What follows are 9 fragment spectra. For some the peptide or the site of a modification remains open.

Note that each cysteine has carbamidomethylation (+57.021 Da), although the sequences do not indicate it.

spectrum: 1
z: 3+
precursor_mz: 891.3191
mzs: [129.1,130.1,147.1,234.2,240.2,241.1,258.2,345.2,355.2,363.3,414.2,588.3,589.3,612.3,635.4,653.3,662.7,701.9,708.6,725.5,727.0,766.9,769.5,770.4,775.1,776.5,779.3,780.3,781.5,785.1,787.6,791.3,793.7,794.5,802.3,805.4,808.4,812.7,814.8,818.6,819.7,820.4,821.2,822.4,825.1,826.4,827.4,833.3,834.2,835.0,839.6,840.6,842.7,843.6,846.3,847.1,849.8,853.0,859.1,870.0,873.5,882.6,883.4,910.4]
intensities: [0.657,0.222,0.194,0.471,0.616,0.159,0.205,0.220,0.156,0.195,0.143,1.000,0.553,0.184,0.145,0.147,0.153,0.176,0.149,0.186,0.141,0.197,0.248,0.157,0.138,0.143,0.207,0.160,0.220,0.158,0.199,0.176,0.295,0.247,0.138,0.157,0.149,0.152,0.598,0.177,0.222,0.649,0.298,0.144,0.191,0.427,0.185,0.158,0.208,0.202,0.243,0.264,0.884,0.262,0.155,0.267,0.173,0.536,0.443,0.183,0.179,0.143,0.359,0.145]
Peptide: EKS[Phospho]SQES[Phospho]GEETGS[Phospho]QENHPQESK 0.20; or EKSS[Phospho]QES[Phospho]GEETGS[Phospho]QENHPQESK 0.20; or EKS[Phospho]SQES[Phospho]GEET[Phospho]GSQENHPQESK 0.20; or EKSS[Phospho]QES[Phospho]GEET[Phospho]GSQENHPQESK 0.15
Fragment assignments (first sequence):
147.1: y1
234.2: y2
240.2: b2-H2O
258.2: b2
363.3: y3
588.3: y5
662.7: y12-H3PO4++
725.5: y6
769.5: b6
770.4: b6 M+1
839.6: y7
840.6: y14++
853.0: b14++
859.1: parent-H3PO4+++

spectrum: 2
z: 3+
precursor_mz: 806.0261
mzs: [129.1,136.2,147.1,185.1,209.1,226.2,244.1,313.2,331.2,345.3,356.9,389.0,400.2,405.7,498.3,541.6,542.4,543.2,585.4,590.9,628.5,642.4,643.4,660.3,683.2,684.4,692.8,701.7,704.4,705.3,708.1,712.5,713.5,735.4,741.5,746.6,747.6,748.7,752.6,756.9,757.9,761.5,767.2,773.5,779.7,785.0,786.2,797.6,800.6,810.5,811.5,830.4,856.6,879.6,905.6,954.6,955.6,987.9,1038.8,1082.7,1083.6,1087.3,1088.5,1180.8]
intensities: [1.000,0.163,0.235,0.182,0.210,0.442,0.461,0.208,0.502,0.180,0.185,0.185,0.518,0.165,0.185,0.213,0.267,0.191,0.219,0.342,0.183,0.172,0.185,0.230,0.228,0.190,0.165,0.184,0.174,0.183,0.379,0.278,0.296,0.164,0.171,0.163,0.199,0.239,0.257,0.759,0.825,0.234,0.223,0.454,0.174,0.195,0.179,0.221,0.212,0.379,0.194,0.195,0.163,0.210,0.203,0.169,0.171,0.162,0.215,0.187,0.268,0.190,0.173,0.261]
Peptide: DKTESVTSGPM[Oxidation]SPEGSPSKS[Phospho]PSK 0.98
Modifications: oxidation on M11 and phosphorylation on S20
Mass error: +2.2 ppm
Protein's organism: Homo sapiens
Fragment assignments:
129.1: y1-H2O
147.1: y1
226.2: b2-H2O
244.1: b2
313.2: y3-H2O
331.2: y3
345.3: b3
400.2: y4-H3PO4 or y8-H3PO4++
498.3: y4
585.4: y12-H3PO4++
590.9: y11++
643.4: b6-NH3
660.3: b6
708.1: y13++
712.5: y7-H3PO4
713.5: y6
761.5: b7
773.5: parent-H3PO4+++
779.7: y16-H3PO4++
785.0: y15++
810.5: y7
811.5: y7 M+1
856.6: y9-H3PO4
905.6: b9
954.6: y9
1083.6: y10
1087.3: y21++
1180.8: y11

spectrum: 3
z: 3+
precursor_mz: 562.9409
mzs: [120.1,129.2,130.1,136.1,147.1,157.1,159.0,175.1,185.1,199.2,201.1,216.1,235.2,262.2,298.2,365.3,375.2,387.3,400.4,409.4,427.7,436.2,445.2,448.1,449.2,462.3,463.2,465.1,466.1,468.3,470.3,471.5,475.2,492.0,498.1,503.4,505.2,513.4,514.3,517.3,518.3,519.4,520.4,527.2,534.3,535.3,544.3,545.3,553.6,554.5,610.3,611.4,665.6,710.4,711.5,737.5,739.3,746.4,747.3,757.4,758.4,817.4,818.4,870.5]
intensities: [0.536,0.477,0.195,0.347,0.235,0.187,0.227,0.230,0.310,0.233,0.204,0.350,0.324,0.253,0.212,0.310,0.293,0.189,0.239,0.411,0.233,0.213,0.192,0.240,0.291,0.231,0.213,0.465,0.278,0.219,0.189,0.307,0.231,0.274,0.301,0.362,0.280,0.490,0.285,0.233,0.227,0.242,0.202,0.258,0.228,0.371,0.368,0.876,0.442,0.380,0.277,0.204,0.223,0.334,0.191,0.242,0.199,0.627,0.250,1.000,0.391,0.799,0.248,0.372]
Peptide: no reliable match

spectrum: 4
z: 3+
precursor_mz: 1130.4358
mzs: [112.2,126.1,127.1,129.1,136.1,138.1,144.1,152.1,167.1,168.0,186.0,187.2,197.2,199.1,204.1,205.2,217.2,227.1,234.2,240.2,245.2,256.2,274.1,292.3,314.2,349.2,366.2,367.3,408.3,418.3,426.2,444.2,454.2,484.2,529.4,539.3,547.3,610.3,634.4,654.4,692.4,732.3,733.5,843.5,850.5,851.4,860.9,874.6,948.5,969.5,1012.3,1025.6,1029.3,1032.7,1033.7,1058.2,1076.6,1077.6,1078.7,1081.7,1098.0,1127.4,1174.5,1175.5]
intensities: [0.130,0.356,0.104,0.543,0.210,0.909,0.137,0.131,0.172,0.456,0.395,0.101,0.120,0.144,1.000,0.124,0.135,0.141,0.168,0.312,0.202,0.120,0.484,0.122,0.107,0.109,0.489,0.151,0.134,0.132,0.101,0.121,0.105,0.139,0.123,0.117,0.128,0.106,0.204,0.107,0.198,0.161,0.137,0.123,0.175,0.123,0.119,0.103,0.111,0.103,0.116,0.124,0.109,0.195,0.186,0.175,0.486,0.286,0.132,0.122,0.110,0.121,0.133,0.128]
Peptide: none found

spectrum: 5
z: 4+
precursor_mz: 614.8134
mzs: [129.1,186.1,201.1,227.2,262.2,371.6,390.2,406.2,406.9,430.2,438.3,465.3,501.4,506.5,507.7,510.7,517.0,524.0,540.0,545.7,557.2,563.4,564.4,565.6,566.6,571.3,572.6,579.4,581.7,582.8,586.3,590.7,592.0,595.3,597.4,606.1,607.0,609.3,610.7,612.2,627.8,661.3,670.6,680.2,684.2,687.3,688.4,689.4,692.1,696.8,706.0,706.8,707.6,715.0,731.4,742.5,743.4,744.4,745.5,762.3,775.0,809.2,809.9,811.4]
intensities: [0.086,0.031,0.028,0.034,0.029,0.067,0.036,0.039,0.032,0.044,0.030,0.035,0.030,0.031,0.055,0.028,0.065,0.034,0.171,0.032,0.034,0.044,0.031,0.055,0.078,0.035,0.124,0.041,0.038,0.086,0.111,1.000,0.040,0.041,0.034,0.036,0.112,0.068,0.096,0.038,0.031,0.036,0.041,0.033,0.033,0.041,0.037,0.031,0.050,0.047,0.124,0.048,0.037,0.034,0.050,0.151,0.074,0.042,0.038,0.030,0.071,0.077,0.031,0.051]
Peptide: unknown

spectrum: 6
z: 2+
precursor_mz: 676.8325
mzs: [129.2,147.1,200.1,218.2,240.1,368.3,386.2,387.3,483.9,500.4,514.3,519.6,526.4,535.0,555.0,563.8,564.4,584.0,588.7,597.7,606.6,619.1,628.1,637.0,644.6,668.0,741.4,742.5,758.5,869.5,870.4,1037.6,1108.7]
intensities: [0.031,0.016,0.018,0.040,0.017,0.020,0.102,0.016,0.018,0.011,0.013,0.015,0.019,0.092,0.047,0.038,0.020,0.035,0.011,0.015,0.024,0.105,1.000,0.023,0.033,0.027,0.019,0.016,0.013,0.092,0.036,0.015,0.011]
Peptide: KAEGEEKPT[Phospho]RK 0.98
Modifications: phosphorylation on T9
Mass error: +0.6 ppm
Protein's organism: Homo sapiens
Fragment assignments:
129.2: y1-H2O
147.1: y1
200.1: b2
368.3: b4-H2O
386.2: b4 or y3-H3PO4
555.0: b10-H3PO4++
563.8: y10-H3PO4++
628.1: parent-H3PO4++
668.0: parent-H2O++
869.5: y7-H3PO4 or b8
1108.7: b10-H3PO4

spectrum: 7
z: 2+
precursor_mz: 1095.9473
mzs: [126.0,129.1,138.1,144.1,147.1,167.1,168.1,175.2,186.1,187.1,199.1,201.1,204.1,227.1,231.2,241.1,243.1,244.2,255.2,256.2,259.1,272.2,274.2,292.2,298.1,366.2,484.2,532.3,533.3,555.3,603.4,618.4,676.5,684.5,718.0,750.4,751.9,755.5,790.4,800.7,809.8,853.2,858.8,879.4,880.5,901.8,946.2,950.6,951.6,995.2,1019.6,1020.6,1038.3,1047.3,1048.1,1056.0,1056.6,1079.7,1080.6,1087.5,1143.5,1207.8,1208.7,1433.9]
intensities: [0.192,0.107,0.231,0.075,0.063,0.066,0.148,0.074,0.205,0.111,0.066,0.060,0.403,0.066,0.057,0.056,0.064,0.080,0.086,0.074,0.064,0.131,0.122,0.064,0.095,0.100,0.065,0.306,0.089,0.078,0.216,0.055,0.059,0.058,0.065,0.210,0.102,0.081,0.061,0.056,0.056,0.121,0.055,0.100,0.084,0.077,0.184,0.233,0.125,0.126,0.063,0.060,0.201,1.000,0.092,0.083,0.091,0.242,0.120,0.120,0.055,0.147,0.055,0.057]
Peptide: SDGESDS[Phospho]PEKEAEFAPYPR 0.98
Modifications: phosphorylation on S7
Mass error: +0.5 ppm
Protein's organism: Homo sapiens
Fragment assignments:
186.1: b2-NH3
243.1: b3-NH3
255.2: y2-NH3
272.2: y2
532.3: y4
533.3: y4 M+1
603.4: y5
750.4: y6
751.9: y13-H3PO4++
853.2: y15-H3PO4++
879.4: y7
946.2: y17-H3PO4++
950.6: y8
951.6: y8 M+1
995.2: y17++
1047.3: parent-H3PO4++
1079.7: y9
1080.6: y9 M+1
1143.5: b11-H3PO4
1207.8: y10
1208.7: y10 M+1
1433.9: y12

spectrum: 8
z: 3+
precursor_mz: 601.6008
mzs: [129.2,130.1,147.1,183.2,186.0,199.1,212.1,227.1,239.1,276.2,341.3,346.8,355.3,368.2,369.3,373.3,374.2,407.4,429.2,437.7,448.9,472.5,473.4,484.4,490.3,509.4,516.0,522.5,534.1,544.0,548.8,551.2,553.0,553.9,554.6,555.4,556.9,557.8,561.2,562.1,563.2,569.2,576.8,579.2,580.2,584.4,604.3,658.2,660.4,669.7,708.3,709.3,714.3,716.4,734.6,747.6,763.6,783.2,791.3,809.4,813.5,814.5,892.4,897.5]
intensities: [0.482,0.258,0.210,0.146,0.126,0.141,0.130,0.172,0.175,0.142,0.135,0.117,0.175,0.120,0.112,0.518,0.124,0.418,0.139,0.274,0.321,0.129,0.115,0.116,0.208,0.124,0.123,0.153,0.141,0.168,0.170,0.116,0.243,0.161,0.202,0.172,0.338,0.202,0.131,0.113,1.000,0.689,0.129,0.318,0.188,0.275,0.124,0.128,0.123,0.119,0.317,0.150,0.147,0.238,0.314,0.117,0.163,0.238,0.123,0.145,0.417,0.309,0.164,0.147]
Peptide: HTEPNETT[Phospho]PLTEPEK 0.90; or HTEPNET[Phospho]TPLTEPEK 0.05
Modifications: phosphorylation on T8
Mass error: +1.9 ppm
Protein's organism: Homo sapiens
Fragment assignments (first sequence):
129.2: y1-H2O
147.1: y1
239.1: b2
276.2: y2
368.2: b3
373.3: y3
374.2: y3 M+1
407.4: y7++
448.9: y8-H3PO4++
569.2: parent-H3PO4+++
579.2: b5
708.3: b6
709.3: b6 M+1
716.4: y6
809.4: b7
813.5: y7
892.4: b8-H3PO4

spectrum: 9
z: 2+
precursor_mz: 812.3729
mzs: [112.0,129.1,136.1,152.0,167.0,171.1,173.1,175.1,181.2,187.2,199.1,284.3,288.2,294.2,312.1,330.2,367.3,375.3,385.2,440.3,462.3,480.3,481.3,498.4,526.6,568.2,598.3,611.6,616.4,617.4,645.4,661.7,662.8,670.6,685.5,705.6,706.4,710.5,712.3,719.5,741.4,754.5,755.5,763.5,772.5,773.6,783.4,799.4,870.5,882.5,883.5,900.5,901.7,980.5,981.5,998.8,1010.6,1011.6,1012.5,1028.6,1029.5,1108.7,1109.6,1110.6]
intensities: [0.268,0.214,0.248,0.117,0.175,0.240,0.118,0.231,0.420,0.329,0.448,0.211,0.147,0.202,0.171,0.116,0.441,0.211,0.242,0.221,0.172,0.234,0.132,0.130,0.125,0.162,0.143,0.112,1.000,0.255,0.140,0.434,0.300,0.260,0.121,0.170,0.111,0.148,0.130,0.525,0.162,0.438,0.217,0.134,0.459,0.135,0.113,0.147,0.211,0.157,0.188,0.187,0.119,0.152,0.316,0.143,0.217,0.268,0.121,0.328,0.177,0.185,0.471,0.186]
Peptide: DAPTIQQSS[Phospho]PGSSLR 0.98
Modifications: phosphorylation on S9
Mass error: +0.7 ppm
Protein's organism: Homo sapiens
Fragment assignments:
175.1: y1
187.2: b2
284.3: b3
288.2: y2
367.3: b4-H2O
375.3: y3
385.2: b4
462.3: y4
480.3: b5-H2O
498.4: b5
598.3: a6 or y6-H2O
616.4: y6
617.4: y6 M+1
685.5: y7-H3PO4
719.5: y13++
754.5: b7
755.5: b7 M+1
763.5: parent-H3PO4++
772.5: y8-H3PO4
773.6: y8-H3PO4 M+1
783.4: y7
870.5: y8
900.5: y9-H3PO4
901.7: y9-H3PO4 M+1
980.5: y9-H2O or a9
1028.6: y10-H3PO4
1029.5: y10-H3PO4 M+1

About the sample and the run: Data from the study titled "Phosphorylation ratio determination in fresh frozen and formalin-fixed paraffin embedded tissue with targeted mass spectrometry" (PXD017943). Species of origin: Homo sapiens. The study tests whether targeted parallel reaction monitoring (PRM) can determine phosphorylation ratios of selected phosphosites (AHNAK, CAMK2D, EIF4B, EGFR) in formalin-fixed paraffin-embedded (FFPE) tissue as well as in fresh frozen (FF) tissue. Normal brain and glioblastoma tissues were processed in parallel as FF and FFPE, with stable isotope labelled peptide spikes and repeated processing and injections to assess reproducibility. Spectra from Orbitrap Fusion Lumos. Fragment m/z values are accurate only to about 0.5.